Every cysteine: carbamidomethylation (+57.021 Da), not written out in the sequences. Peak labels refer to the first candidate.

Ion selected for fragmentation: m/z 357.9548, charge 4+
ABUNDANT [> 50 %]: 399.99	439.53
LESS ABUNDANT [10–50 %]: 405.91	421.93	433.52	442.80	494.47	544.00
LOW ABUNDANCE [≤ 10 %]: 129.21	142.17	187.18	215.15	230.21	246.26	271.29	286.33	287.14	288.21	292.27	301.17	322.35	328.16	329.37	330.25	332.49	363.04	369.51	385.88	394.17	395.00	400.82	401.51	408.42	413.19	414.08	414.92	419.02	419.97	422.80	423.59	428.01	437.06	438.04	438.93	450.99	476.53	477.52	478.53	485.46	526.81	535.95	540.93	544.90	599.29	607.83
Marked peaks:
mz,ion
187.18,a(2)
215.15,b(2)
246.26,y(2)
405.91,y(10)+++
433.52,y(11)-H2O+++
439.53,y(11)+++
494.47,y(8)++
544.00,y(9)++
Candidates:
1. ITQVLHFTKDAR (almost certain, 98%)
PTMs: none
Chemical formula: C64H105N19O18
Calculated mass: 1427.7885 Da
Precursor mass error: +1.1 ppm
Measured neutral mass: 1427.790 Da
Residues the ladder does not order: L5-D10, A11-R12

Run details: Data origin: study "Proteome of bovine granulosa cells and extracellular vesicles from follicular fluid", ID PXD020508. organism=Bos taurus. For digestion, trypsin was used. Acquisition instrument: LTQ Orbitrap Velos. Fragment m/z values are accurate only to about 0.5.